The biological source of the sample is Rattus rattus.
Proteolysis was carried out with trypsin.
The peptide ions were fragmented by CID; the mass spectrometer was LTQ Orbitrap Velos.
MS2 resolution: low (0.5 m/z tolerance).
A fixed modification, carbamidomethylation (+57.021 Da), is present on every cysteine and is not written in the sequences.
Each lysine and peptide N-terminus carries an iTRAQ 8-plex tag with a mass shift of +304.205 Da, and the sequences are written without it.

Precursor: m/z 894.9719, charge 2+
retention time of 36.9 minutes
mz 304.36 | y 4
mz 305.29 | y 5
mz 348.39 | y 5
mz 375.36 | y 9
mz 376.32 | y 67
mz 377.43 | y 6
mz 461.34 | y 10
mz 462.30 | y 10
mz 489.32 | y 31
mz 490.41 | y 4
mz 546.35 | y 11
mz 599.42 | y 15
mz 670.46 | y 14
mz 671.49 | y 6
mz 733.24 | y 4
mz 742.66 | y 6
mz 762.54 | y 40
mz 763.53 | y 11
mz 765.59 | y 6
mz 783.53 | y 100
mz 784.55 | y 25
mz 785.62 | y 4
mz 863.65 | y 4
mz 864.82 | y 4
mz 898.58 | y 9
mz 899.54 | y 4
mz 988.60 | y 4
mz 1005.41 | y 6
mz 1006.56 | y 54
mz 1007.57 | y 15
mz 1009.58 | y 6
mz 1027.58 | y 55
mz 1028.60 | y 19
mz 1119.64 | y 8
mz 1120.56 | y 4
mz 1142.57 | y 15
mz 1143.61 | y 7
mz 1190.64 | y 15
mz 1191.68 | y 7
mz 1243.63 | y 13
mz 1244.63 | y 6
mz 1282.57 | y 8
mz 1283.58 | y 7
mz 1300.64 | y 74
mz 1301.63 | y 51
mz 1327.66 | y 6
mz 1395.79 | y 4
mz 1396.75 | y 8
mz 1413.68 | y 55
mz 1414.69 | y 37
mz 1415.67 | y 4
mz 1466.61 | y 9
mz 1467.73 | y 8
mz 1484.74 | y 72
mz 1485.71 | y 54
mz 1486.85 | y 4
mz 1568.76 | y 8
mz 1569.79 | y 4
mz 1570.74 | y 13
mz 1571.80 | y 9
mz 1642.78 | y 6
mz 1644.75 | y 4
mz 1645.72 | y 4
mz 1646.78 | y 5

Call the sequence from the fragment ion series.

For the precursor at m/z 894.9719 in charge state 2+, the neutral mass is 1787.929 Da.

The y ladder begins at 19.018 (water plus a proton) and is read from the C-terminus:
y? 375.36: +356.34 = an unassigned stretch
y? 462.30: +86.94 = S
y? 599.42: +137.12 = H
y? 670.46: +71.04 = A
y? 783.53: +113.07 = L/I
y? 898.58: +115.05 = D
y? 1027.58: +129.00 = E
y? 1142.57: +114.99 = D
y? 1243.63: +101.06 = T
y? 1300.64: +57.01 = G
y? 1413.68: +113.04 = L/I
Last y -> MH+ (whole peptide): 375.26 = A with the terminal +304.21

b ions: N-terminus first, starting mass one proton (1.007):
b1 376.32: +375.31 = A with the terminal +304.21
b2 489.32: +113.00 = L/I
b3 546.35: +57.03 = G
b5 762.54: +216.19 = a gap that fits D + T, or E + S (order open)
b7 1006.56: +244.02 = a gap that fits D + E, or F + P, or L/I + M, or M(+15.99) + P (order open)
b8 1119.64: +113.08 = L/I
b9 1190.64: +71.00 = A
b10 1327.66: +137.02 = H

Result: ALGTDEDLAHS(356.34 Da), incomplete where a mass is shown. Any L could be I.

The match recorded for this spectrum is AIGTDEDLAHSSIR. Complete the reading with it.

Gap 356.34 -> SIR (356.217)
Its calculated mass is 1787.932 Da, and the precursor gives 1787.929.

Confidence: 99%
Peak labels: 783.53 (y7), 1300.64 (y12), 376.32 (b1), 1413.68 (y13), 1027.58 (y9), 1006.56 (b7), 1301.63 (y12 iso1), 762.54 (b5), 489.32 (b2), 784.55 (y7 iso1), 1028.60 (y9 iso1), 1007.57 (b7 iso1), 1142.57 (y10), 599.42 (y5), 1190.64 (b9), 670.46 (y6), 1243.63 (y11), 763.53 (b5 iso1), 546.35 (b3), 462.30 (y4), 461.34 (a2), 375.36 (y3), 898.58 (y8), 1119.64 (b8), 1282.57 (y12-H2O), 1191.68 (b9 iso1), 1143.61 (y10 iso1), 1009.58 (y9-H2O), 1327.66 (b10), 765.59 (y7-H2O), 1244.63 (y11 iso1), 671.49 (y6 iso1), 377.43 (b1 iso1), 348.39 (a1), 899.54 (y8 iso1), 1395.79 (y13-H2O), 863.65 (a6), 988.60 (b7-H2O), 490.41 (b2 iso1), 1120.56 (b8 iso1)